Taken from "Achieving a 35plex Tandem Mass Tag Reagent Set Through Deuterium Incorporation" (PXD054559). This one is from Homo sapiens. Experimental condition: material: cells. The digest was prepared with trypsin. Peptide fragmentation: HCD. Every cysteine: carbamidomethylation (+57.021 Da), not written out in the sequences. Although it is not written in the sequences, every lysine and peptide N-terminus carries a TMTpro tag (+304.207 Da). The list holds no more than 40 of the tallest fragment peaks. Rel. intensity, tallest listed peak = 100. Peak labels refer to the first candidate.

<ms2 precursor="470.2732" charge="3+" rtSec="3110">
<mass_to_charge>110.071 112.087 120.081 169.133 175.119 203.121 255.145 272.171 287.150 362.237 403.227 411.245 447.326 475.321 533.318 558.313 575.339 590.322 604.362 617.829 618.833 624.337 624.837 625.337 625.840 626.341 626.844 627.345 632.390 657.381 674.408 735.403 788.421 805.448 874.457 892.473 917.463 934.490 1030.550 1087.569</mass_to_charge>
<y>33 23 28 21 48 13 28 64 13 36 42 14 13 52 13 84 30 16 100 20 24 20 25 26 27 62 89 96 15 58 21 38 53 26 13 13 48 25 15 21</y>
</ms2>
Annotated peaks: y(1) +R = 175.119 | y(2) +P = 272.171 | y(4) +FR = 575.339 | y(5) +V = 674.408 | y(6) +M = 805.448 | y(6)++ = 403.227 | y(7) +E = 934.490 | b(1) +G = 362.237 | b(2) +L = 475.321 | b(3) +E = 604.362 | b(4) +M = 735.403 | y(2)-NH3 = 255.145 | y(3)-NH3 = 411.245 | y(4)-NH3 = 558.313 | y(5)-NH3 = 657.381 | y(6)-NH3 = 788.421 | y(7)-NH3 = 917.463 | y(8)-NH3 = 1030.550 | a(2) = 447.326 | immonium R-NH3 = 112.087 | immonium F = 120.081
Best match: GLEMVFRPR, probability 99%
Elemental formula: C57[13C]7H106N16[15N]2O15S
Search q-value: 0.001
From protein: Autophagy-related protein 2 homolog B (ATG2B, Q96BY7)
Measured neutral mass: 1407.798 Da
Order taken from the database: F6-R7